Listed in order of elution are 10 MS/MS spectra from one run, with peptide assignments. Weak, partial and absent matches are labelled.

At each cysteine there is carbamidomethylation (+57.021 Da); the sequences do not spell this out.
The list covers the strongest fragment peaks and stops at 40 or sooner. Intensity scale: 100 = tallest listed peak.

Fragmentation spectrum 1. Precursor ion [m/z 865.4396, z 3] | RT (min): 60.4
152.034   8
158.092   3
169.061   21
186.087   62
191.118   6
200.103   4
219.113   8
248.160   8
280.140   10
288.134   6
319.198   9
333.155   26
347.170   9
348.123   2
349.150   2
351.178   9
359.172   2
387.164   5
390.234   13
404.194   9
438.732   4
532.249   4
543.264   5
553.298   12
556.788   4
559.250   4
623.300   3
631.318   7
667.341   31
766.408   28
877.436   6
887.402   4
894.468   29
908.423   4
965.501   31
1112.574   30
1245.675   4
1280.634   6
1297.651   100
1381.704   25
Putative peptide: no peptide assigned
Neutral mass: 2593.297 Da

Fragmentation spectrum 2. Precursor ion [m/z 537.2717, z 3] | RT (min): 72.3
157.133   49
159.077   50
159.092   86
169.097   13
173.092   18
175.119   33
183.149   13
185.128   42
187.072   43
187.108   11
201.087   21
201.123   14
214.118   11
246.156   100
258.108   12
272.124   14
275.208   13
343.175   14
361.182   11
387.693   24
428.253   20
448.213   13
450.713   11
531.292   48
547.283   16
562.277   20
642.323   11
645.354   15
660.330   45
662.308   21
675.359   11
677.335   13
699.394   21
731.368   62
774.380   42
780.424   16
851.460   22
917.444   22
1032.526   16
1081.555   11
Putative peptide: HRPMASRQDGDALR
Probability correct: 0.35
Not ruled out: none close
Neutral mass: 1608.793 Da
Fragment annotation: y1 175.12, b3-18(2+) 187.11, y7(2+) 387.69, y5 531.29, b6-18 662.31, y7 774.38
Probable second peptide in the scan: ALGEAHSLAVDVSDAR, charge 3, m/z 537.61; its peaks: b2 185.13, y2 246.16, y3 361.18, y4 448.21, y5 547.28, y10 1032.53

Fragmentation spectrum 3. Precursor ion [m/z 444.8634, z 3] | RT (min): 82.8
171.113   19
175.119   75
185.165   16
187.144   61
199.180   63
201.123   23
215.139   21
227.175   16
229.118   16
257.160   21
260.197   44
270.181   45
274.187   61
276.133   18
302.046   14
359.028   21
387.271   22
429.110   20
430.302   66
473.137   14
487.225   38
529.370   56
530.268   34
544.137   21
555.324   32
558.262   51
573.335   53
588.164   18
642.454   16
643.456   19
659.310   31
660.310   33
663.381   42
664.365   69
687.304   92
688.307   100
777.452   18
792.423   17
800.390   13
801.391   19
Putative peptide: unassigned
Neutral mass: 1331.568 Da
Seems to contain ions of: TRDGGAEIVGLLK, charge 3, m/z 443.59; its peaks: y2 260.20, y4 430.30, b5 487.23, y5 529.37, b6 558.26, y6 642.45, b7 687.30, b8 800.39

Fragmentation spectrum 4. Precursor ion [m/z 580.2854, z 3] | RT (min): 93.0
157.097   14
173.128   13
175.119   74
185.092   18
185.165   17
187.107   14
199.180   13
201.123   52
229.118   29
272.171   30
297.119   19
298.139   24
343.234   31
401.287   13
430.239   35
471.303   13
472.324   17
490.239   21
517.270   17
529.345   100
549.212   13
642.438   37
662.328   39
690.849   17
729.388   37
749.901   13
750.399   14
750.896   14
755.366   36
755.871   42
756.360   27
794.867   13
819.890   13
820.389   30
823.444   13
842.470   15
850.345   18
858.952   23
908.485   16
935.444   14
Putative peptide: no reliable match
Neutral mass: 1737.834 Da

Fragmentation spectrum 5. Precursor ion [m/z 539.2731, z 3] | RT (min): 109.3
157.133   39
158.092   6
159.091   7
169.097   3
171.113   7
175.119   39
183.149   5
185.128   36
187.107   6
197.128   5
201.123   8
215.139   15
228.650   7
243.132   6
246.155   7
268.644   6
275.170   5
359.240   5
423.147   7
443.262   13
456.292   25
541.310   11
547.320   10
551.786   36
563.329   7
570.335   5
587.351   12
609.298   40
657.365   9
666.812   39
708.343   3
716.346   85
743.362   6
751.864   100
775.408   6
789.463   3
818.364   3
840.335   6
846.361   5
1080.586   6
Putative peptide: not identified
Neutral mass: 1614.797 Da

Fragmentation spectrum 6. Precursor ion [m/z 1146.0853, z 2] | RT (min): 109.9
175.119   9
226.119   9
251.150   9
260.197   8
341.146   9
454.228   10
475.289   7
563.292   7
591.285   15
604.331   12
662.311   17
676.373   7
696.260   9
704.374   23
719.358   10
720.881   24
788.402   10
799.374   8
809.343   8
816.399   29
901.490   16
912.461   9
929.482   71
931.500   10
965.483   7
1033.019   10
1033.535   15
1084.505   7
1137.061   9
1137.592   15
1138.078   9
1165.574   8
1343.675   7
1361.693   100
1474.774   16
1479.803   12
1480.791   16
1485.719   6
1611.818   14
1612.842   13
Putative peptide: no reliable match
Neutral mass: 2290.156 Da
Seems to contain ions of: GPAPENLHIPVAEFVDENTIK, charge 2, m/z 1145.59; its peaks: b3 226.12, y2 260.20, y4 475.29, y5 604.33, y6 719.36, b8 816.40, b9 929.48, y10 1165.57, y12 1361.69, y13 1474.77

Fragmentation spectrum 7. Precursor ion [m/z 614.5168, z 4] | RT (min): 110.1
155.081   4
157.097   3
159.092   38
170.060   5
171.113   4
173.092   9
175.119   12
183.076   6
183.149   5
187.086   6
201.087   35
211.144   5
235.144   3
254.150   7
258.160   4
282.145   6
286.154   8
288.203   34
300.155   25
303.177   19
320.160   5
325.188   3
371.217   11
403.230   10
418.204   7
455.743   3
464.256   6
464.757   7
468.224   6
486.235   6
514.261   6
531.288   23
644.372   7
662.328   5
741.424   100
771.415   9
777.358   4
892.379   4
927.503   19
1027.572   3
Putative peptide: no peptide assigned
Neutral mass: 2454.038 Da
Seems to contain ions of: EAVWPLLDAGR, charge 2, m/z 613.83; its peaks: y1 175.12, b2 201.09, b3 300.16, y3 303.18, y4 418.20, b4 486.24, y5 531.29, y6 644.37, y7 741.42, y8 927.50

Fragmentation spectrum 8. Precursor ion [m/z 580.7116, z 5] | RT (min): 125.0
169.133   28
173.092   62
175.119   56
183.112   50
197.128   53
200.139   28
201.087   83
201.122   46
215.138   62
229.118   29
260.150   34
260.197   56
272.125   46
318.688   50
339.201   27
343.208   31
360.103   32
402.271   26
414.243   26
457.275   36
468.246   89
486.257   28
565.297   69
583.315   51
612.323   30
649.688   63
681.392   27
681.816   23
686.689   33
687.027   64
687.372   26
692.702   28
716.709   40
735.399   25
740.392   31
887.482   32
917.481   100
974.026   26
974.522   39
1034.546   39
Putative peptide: no reliable match
Neutral mass: 2898.522 Da

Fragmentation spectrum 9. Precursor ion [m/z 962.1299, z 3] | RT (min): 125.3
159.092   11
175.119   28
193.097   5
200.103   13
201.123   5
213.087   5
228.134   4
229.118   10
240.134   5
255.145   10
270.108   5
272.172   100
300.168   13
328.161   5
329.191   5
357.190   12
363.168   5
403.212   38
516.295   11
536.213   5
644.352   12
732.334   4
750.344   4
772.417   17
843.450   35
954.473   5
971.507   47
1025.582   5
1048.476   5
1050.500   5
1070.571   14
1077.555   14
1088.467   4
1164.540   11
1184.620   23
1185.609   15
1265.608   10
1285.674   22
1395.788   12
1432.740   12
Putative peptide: no confident match
Neutral mass: 2883.368 Da

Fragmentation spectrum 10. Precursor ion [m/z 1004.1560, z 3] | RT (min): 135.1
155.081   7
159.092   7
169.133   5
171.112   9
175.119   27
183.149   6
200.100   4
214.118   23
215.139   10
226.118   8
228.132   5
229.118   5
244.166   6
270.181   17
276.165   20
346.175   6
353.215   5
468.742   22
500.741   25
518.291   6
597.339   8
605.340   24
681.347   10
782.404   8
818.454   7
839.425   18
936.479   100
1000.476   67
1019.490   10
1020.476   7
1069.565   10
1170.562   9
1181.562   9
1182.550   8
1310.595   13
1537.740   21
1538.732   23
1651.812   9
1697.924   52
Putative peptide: none found
Neutral mass: 3009.446 Da

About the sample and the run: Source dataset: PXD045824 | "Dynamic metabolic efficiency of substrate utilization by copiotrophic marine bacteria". Species in the dataset: Alteromonas macleodii and Ruegeria pomeroyi DSS-3. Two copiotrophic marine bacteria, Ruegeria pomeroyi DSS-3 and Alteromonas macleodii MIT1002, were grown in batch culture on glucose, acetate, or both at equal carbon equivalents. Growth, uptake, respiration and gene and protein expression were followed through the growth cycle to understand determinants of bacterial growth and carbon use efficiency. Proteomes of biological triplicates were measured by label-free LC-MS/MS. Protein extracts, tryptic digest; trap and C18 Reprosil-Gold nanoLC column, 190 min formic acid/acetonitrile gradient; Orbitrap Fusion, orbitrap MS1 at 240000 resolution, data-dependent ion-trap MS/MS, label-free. Conditions of this sample: strain: DSS-3; material: cells; medium: acetate. Proteins were proteolysed with trypsin. The instrument was Orbitrap Fusion.